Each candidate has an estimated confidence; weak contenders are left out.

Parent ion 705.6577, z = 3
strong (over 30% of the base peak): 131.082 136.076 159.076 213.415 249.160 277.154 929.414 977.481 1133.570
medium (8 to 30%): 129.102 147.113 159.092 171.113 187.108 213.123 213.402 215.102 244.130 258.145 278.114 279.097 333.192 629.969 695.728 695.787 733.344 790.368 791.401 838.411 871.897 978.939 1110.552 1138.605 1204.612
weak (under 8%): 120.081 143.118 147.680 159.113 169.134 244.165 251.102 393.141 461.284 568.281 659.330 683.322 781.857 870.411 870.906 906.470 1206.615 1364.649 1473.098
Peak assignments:
  147.11 y(1)
  333.19 y(2)
  461.28 y(3)
  791.40 y(6)
  977.48 y(7)
  1133.57 y(9)
  1204.61 y(10)
  1364.65 y(11)
  733.34 y(12)²⁺
  790.37 y(13)²⁺
  871.90 y(14)²⁺
  929.41 y(15)²⁺
  978.94 y(16)²⁺
  159.08 b(2)
  258.15 b(3)
  129.10 y(1)-H2O
  781.86 y(13)-NH3²⁺
  131.08 a(2)
  143.12 AV-CO internal
  171.11 AV internal
  187.11 VD-CO internal
  215.10 VD internal
  244.13 DK internal
  251.10 DY-CO internal
  278.11 YN internal
  279.10 DY internal
  393.14 DYN internal
  136.08 imm(Y)
  159.09 imm(W)
Top hit: SAVDYNTC[Carbamidomethyl]AGVWSQDKWK (99%)
Formula: C93H135N25O30S
Bond coverage: 13 of 17
Species: Mus musculus
Order not shown by the fragments: S1-A2, G10-V11, S13-D15

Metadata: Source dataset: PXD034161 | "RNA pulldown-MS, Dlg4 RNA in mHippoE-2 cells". The analysed material came from Mus musculus. Conditions of this sample: strain: mHippoE-2; material: hippocampal cell line lysate; extract: RNA pulldown, streptavidin-agarose, biotin elution. Proteolytic enzyme: trypsin. Acquisition was done on Q Exactive HF.